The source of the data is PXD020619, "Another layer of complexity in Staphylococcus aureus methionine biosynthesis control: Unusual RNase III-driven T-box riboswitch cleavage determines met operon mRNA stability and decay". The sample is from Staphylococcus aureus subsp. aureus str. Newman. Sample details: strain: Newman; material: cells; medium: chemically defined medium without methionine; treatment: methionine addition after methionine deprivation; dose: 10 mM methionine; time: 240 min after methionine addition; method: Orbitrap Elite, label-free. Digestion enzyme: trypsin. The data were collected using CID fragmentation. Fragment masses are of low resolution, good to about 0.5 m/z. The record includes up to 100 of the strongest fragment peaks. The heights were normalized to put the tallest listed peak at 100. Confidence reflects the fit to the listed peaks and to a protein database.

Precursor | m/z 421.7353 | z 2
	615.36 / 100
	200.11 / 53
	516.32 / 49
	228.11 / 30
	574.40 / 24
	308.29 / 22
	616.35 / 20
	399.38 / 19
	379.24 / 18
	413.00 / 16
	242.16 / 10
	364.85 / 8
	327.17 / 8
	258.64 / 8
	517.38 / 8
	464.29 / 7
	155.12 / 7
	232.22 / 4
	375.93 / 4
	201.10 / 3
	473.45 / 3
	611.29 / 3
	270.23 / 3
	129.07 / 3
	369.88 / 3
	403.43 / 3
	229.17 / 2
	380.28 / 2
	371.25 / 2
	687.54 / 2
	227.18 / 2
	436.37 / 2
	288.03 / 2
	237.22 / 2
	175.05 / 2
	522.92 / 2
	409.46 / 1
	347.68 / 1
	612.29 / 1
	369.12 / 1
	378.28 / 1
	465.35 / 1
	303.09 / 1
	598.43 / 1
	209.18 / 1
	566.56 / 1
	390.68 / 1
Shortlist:
  (+57.02)-GIVHFGR [fairly high]
Mods: carbamidomethylation on the N-terminus | Formula: C38H59N13O9 | Calculated mass: 841.4559 Da | Intensity explained: 77% | Cleavages seen: 5 of 6 | Protein: Iron-sulfur cluster assembly SufBD family protein SAV0846 (SAV0846, Q99VF9) | Residues: 358-364 | Taxon: Staphylococcus aureus | Residues whose order the peaks leave open: G6-R7
Explained peaks:
232.22  y2+
379.24  y3+
516.32  y4+
258.64  y4++
615.36  y5+
308.29  y5++
364.85  y6++
228.11  b2+
327.17  b3+
464.29  b4+
611.29  b5+
200.11  a2+
413.00  precursor-H2O++
380.28  y3+ M+1
465.35  b4+ M+1
517.38  y4+ M+1
612.29  b5+ M+1
616.35  y5+ M+1